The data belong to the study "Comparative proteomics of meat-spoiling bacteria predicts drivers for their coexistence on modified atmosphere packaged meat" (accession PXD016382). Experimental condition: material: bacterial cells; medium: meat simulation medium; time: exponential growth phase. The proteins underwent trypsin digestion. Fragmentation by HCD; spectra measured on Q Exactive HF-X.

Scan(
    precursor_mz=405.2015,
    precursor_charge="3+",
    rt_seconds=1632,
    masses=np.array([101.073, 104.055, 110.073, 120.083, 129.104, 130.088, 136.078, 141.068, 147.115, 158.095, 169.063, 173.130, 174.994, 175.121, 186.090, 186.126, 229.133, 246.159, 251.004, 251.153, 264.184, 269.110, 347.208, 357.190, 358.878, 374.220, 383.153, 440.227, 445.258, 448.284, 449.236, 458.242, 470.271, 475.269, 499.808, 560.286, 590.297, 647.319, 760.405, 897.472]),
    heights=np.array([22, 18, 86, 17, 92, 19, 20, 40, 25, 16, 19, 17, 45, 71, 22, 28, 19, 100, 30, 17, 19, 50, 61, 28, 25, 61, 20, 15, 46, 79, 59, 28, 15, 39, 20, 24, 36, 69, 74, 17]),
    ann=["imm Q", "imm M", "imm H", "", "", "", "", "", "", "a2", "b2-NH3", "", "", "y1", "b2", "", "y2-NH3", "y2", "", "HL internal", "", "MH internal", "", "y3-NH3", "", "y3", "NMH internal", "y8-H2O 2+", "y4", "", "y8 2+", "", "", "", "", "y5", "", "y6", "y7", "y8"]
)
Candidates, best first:
#1 ANMHLSDAQAR - 99%
Modifications: none | Mass error: +12.9 ppm | Backbone bonds with an ion: 9 of 10 | Precursor neutral mass: 1212.583 Da